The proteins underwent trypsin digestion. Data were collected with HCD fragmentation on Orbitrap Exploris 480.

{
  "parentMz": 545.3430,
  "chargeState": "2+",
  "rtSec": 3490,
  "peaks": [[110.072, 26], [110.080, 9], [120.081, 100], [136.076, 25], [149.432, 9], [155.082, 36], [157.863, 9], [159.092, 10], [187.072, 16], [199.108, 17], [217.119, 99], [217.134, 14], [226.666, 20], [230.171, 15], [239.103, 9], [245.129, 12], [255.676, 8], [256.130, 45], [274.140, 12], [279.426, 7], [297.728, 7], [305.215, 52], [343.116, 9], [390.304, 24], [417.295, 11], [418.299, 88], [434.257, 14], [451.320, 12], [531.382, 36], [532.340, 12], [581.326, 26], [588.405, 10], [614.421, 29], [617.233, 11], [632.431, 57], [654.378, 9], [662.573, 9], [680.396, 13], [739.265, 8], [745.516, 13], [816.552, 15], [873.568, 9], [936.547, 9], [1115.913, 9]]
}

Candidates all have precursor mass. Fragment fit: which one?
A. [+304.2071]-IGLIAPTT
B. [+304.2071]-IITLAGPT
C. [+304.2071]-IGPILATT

B = [+304.2071]-IITLAGPT.

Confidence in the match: confident, 99%
Fragment matches: 155.082 GP internal, 199.108 y2-H2O+, 217.119 y2+, 256.130 y3-H2O+, 274.140 y3+, 305.215 whole tag, 390.304 a1+, 418.299 b1+, 531.382 b2+, 614.421 b3-H2O+, 632.431 b3+, 654.378 y7-H2O+, 745.516 b4+, 816.552 b5+, 873.568 b6+